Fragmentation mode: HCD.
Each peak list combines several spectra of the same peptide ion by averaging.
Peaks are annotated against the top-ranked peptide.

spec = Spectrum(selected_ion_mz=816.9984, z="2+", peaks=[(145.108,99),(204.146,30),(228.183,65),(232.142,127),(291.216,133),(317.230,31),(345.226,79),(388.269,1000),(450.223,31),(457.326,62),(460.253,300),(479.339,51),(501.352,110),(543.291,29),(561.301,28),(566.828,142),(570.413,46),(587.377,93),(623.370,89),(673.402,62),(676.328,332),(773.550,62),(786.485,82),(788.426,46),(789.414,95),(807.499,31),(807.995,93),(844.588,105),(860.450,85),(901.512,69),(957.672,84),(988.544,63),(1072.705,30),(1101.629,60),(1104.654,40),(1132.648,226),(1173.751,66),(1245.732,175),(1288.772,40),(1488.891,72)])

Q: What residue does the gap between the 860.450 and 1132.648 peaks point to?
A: Difference 272.198, in line with lysine (K) with an iTRAQ 4-plex tag (residue mass 272.197).

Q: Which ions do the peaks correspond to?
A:
| m/z | ion |
|---|---|
| 388.27 | y2 |
| 676.33 | b5 |
| 460.25 | b3 |
| 1132.65 | b8 |
| 1245.73 | b9 |
| 566.83 | b8(2+) |
| 291.22 | y1 |
| 232.14 | b1 |
| 501.35 | y3 |
| 844.59 | y5 |
| 145.11 | intact tag |
| 789.41 | b6 |
| 808.00 | parent-H2O(2+) |
| 587.38 | y8(2+) |
| 623.37 | b9(2+) |
| 860.45 | b7 |
| 957.67 | y6 |
| 345.23 | b2 |
| 1173.75 | y8 |
| 773.55 | y4 |
| 457.33 | int IAK[+144.1021] |
| 479.34 | y6(2+) |
| 570.41 | int IAK[+144.1021]I |
| 1104.65 | a8 |
| 1288.77 | y9 |
| 317.23 | a2 |
| 204.15 | a1 |
| 1072.71 | y7 |
| 543.29 | b4-H2O |
| 561.30 | b4 |

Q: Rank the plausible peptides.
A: [+144.1021]-SIDTDIAK[+144.1021]IPK[+144.1021] (confidence 99%)

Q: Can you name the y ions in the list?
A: y1, y2, y3, y4, y5, y6, y7, y8 and y9.

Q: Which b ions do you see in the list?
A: b1, b2, b3, b4, b5, b6, b7, b8 and b9.